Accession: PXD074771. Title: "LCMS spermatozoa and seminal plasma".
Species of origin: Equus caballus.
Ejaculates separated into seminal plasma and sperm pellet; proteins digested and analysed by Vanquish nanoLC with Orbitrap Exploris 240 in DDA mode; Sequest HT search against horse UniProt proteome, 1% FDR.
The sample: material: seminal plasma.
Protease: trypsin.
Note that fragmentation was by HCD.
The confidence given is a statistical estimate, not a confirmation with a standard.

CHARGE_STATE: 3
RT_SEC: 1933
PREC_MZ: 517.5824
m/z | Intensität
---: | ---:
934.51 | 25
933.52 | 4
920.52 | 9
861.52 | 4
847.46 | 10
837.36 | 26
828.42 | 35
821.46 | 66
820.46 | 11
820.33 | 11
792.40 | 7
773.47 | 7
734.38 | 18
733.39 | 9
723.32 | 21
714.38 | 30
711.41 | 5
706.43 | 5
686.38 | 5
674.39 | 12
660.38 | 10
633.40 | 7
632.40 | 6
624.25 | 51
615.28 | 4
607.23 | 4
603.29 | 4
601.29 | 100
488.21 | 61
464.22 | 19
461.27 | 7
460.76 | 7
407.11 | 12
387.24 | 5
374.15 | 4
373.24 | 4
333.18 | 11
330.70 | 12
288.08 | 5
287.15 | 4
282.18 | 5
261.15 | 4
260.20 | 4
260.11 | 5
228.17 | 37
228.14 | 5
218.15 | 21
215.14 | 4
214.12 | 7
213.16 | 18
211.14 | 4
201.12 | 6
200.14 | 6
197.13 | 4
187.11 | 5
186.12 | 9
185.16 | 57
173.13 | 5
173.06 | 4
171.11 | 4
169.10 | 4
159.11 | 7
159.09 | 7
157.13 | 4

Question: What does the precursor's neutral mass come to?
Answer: 1549.725 Da [(m/z − 1.00728) × 3].

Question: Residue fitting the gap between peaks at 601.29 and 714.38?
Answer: gap=113.09; residue=leucine or isoleucine (L/I); residue mass=113.08

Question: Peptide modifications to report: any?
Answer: Yes (carbamidomethylation on C9).

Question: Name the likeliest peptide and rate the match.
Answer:
- DRTDLLNVC[Carbamidomethyl]MDAK, probability 0.99

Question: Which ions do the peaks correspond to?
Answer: 186.12 internal NV-CO, 200.14 y2-H2O, 201.12 y2-NH3, 214.12 internal NV, 218.15 y2, 260.11 internal VC[Carbamidomethyl], 333.18 y3, 374.15 internal NVC[Carbamidomethyl], 407.11 internal C[Carbamidomethyl]MD, 464.22 y4, 488.21 b4, 601.29 b5, 607.23 y5-NH3, 624.25 y5, 686.38 a6, 714.38 b6, 723.32 y6, 820.33 y7-NH3, 828.42 b7, 837.36 y7